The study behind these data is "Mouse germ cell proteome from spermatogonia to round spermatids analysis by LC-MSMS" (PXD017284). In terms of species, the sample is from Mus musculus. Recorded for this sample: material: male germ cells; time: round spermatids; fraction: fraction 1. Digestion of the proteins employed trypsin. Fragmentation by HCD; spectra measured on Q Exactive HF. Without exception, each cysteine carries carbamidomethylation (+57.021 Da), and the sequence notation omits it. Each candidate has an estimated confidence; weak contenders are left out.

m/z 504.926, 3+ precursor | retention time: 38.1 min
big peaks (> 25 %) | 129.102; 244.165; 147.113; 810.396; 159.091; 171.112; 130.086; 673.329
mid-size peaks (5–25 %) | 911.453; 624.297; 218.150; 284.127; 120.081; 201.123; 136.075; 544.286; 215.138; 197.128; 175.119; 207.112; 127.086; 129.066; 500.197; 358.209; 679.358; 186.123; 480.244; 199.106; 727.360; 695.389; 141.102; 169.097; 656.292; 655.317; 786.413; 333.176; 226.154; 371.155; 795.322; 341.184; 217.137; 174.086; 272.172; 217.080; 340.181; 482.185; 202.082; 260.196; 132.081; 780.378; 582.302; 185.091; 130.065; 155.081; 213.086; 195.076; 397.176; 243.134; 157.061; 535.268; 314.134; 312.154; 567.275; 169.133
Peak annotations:
m/z 147.113: y1 +K
m/z 244.165: y2 +P
m/z 358.209: y3 +N
m/z 544.286: y4 +W
m/z 673.329: y5 +E
m/z 786.413: y6 +I
m/z 727.360: b7
m/z 129.102: y1-H2O
m/z 130.086: y1-NH3
m/z 226.154: y2-H2O
m/z 341.184: y3-NH3
m/z 655.317: y5-H2O
m/z 371.155: int PADS
m/z 500.197: int PADSE
m/z 159.091: imm(W)
Proposed peptide: VKPADSEIEWNPK (0.99)
Mods: none
Theoretical neutral mass: 1511.7620 Da
Matched intensity: 41%
Bond coverage: 6 of 12
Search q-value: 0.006
Order not fixed by the main ion series: V1-E7